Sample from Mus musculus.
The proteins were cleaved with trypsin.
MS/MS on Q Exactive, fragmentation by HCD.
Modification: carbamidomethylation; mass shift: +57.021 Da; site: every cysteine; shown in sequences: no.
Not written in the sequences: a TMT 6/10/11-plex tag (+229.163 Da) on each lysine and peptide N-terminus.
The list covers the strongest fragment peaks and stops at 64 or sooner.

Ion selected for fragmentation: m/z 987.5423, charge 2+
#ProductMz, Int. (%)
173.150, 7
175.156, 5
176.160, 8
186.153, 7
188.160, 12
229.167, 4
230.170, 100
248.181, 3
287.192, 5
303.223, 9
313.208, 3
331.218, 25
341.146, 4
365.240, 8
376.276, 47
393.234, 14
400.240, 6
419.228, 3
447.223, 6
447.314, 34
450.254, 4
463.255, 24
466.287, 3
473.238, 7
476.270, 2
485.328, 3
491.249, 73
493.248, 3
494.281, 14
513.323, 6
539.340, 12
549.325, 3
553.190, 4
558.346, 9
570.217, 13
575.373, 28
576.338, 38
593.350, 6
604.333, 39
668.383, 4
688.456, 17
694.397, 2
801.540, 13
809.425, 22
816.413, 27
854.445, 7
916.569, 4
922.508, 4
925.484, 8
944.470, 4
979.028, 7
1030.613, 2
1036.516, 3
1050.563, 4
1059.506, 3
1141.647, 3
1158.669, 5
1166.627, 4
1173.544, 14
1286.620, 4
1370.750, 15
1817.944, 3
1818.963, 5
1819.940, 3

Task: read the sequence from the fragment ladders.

Precursor record: m/z 987.5423 | charge 2+ | neutral mass 1973.070 Da.

y ions: C-terminus first, starting mass water plus a proton (19.018):
y1 376.276: +357.258 = K(+229.16)
y2 447.314: +71.038 = A
y3 575.373: +128.059 = Q
y4 688.456: +113.083 = L/I
y5 801.540: +113.084 = L/I
y6 916.569: +115.029 = D
y7 1030.613: +114.044 = N
y8 1158.669: +128.056 = Q
y10 1370.750: +212.081 = tentatively D + P, order unknown
Difference between MH+ and the last y ion: 603.33 = residues left unassigned

b-ion ladder, read starting at the N-terminus, from a single proton (1.007):
b1 331.218: +330.211 = T with the terminal +229.16
b2 491.249: +160.031 = C(+57.02)
b3 604.333: +113.084 = L/I
b5 816.413: +212.080 = tentatively D + P, order unknown
b6 944.470: +128.057 = Q
b8 1173.544: +229.074 = tentatively D + N, order unknown
b9 1286.620: +113.076 = L/I

Putting the steps together: TCL{212.080}QNDLLQAK. This is not a full sequence. Read L as L or I.

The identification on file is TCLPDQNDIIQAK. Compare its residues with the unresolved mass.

212.080 Da is PD, whose residues add up to 212.080.
Calculated mass 1973.066 Da; observed 1973.070 Da.

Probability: 0.99
Annotation: 230.17 is whole tag, 491.25 is b2, 376.28 is y1, 604.33 is b3, 576.34 is a3, 447.31 is y2, 575.37 is y3, 816.41 is b5, 331.22 is b1, 463.26 is a2, 688.46 is y4, 1370.75 is y10, 1173.54 is b8, 801.54 is y5, 570.22 is internal-PDQND, 558.35 is y3-17, 303.22 is a1, 473.24 is b2-18, 979.03 is p-17(2+), 1158.67 is y8, 916.57 is y6, 1286.62 is b9, 341.15 is internal-PDQ, 944.47 is b6, 1141.65 is y8-17, 1030.61 is y7